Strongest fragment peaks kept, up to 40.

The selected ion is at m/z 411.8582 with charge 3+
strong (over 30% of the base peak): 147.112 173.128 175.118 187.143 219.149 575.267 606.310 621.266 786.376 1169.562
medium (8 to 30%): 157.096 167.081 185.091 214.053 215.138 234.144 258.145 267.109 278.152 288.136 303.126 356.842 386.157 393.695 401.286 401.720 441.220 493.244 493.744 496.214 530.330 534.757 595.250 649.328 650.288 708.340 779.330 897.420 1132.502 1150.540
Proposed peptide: TM[+15.9949]AQHEELMK [0.99]
Modified residues: oxidation on M2 | Precursor mass error: -0.1 ppm | Matched intensity: 26% | Bonds covered: 6 of 9 | Protein: Nucleoprotein TPR (TPR, P12270) | Position in protein: 1255-1264 | Precursor neutral mass: 1232.553 Da
Fragment matches: y1 147.112; b2-CH4SO 185.091; y2 278.152; y6++ 393.695; y8++ 493.244; y5 649.328; b6-CH4SO 650.288; b7-CH4SO 779.330; y6 786.376; y7-NH3 897.420; y9 1132.502

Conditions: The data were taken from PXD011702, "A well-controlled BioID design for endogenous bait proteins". Species sampled: Homo sapiens. Sample conditions: strain: HCT116; material: cells; treatment: doxorubicin and biotin; dose: doxorubicin 1 µM; biotin 50 µM; time: 24 h; medium: McCoy's 5A with dialyzed FBS; extract: streptavidin enrichment of biotinylated proteins. The protease used was trypsin. The instrument was Q Exactive. Fragment m/z values are singly charged equivalents where a charge could be assigned, and as recorded otherwise.